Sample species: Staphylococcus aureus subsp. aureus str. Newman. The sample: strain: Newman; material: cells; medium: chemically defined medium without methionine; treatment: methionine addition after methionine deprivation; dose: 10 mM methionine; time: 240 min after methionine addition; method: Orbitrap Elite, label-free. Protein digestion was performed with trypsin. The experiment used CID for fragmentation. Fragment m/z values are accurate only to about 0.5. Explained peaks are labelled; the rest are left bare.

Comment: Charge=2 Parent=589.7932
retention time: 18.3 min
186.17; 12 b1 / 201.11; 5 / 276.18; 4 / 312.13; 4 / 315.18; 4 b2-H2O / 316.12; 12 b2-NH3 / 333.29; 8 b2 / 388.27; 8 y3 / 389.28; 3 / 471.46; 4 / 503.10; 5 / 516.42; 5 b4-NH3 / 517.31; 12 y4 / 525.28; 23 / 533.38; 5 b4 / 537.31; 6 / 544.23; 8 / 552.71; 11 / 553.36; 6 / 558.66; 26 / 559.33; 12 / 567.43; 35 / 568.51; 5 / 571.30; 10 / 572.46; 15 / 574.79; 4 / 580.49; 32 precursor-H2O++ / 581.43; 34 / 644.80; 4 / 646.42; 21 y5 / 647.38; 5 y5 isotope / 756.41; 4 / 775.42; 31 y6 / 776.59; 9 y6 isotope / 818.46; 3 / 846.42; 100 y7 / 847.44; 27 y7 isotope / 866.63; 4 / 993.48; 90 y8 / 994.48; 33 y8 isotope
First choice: (cam)-KFAEEENVR
Probability correct: 65%
Lower-ranked matches: K(cam)FAEEENVR, probability 25%
The doubt is over which residue is modified.